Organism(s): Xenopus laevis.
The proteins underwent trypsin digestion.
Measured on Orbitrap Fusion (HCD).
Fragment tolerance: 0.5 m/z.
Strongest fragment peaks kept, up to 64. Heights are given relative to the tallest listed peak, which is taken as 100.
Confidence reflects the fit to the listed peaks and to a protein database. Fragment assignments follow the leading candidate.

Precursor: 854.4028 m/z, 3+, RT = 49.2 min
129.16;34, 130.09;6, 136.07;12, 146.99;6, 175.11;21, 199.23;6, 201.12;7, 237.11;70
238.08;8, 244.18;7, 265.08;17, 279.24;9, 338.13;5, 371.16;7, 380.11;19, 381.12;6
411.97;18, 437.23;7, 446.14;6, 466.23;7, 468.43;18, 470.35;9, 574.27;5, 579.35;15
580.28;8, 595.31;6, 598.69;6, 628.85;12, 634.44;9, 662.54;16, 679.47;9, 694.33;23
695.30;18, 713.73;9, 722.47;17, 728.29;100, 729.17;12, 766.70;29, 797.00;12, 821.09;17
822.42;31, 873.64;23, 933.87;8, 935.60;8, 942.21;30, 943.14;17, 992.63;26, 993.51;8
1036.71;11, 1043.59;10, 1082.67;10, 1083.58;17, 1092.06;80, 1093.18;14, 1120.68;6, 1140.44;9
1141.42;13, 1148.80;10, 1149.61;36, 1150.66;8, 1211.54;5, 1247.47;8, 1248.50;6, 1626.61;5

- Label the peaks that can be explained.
  imm Y 136.07
y1 175.11
a2 237.11
b2 265.08
b3 380.11
b3 13C 381.12
y6++ 411.97
y3 466.23
y7++ 468.43
y4 579.35
y10++ 634.44
y5 694.33
y18+++ 728.29
y19+++ 766.70
y6 822.42
y14++ 873.64
y7 935.60
y15++ 942.21
y16++ 992.63
y18-H2O++ 1082.67
b14 1626.61

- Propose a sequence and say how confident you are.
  {"TYDPTTHFETTCNDIKDIYKR": "99%"}

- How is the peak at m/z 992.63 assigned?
  Peak m/z 992.63 -> y16++: the last 16 residues (THFETTCNDIKDIYKR), charge 2+.